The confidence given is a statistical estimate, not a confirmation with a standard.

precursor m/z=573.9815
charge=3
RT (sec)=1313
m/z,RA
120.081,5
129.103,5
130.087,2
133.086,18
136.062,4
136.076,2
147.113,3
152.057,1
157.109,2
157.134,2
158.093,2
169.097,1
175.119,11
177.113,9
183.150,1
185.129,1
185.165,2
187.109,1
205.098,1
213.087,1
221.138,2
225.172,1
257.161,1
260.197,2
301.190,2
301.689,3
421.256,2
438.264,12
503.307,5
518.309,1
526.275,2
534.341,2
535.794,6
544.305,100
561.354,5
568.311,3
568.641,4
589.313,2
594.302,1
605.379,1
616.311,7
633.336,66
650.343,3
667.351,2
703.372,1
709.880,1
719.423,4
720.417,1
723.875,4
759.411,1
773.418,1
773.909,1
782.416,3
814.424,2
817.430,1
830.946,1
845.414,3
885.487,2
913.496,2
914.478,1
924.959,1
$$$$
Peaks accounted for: y1 +R at 175.119 | y3 +FV at 421.256 | y4 +L at 534.341 | y5 +A at 605.379 | y6 +N at 719.423 | y7++ +R at 438.264 | y9++ +PD at 544.305 | y13++ at 782.416 | b4 at 518.309 | b5 +D at 633.336 | b7 +PD at 845.414 | b11++ at 650.343 | b12++ +F at 723.875 | b13++ +V at 773.418 | y1-H2O at 157.109 | y1-NH3 at 158.093 | y2-NH3 at 257.161 | y9-NH3++ at 535.794 | y13-NH3++ at 773.909 | b5-NH3 at 616.311 | parent-NH3+++ at 568.311 | AL-CO internal at 157.134 | AL internal at 185.129 | DP internal at 213.087 | PDRNAL internal at 667.351 | immonium F at 120.081 | parent-NH3+++ M+1 at 568.641
Putative peptide: RIFTDPDRNALFVR (high)
Modifications: none
Molecular formula: C77H122N24O21
Precursor mass error: +0.6 ppm
Explained intensity: 73%
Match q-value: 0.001
Protein match: Glucoamylase (CCNA_02365, A0A0H3C8W2)
Species: Caulobacter vibrioides

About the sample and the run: Origin (species): Caulobacter vibrioides NA1000. Sample details: strain: NA1000; material: cells; genotype: wild type; time: exponential phase; medium: PYE; extract: SCX fraction, IMAC phosphopeptide enrichment. Digestion of the proteins employed trypsin. The spectra come from Q Exactive, and fragmentation was by HCD.